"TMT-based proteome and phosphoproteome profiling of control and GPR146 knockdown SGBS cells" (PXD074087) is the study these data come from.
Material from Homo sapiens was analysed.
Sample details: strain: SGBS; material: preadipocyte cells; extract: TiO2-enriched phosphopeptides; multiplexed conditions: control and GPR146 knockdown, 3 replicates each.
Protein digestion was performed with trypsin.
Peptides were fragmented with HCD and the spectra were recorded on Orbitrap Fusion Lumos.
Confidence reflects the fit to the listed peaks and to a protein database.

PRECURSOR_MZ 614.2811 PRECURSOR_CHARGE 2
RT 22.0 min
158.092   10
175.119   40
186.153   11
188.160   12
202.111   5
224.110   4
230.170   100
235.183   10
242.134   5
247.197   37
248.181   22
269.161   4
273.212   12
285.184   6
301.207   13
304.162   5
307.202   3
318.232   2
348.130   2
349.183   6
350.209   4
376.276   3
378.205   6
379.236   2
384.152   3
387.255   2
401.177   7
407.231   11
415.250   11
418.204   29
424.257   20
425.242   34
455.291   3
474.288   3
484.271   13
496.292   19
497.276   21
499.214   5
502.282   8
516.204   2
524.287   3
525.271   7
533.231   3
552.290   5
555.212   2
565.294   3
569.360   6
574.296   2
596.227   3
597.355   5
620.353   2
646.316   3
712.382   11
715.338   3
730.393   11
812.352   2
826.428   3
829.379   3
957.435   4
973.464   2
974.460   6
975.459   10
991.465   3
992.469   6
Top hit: [TMT6plex]-ANS[Phospho]LDNER
Estimated confidence: 99%
Also possible: none found
Mods: a TMT 6/10/11-plex tag on the N-terminus and phosphorylation on S3 | Molecular formula: C43[13C]4H80N14[15N]O21P | Calculated monoisotopic mass: 1226.5495 Da | Precursor error: -1.5 ppm | Explained intensity: 45% | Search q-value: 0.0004 | Protein: Phosphofurin acidic cluster sorting protein 2 (PACS2, Q86VP3) | Protein positions: 451-458 | Organism: Homo sapiens | Precursor neutral mass: 1226.548 Da
Peaks accounted for: 175.119 = y1 | 304.162 = y2 | 418.204 = y3 | 533.231 = y4 | 646.316 = y5 | 301.207 = b1 | 415.250 = b2 | 158.092 = y1-NH3 | 401.177 = y3-NH3 | 516.204 = y4-NH3 | 715.338 = y6-H3PO4 | 829.379 = y7-H3PO4 | 484.271 = b3-H3PO4 | 597.355 = b4-H3PO4 | 712.382 = b5-H3PO4 | 826.428 = b6-H3PO4 | 273.212 = a1 | 387.255 = a2 | 565.294 = parent-H3PO4^2+ | 230.170 = intact tag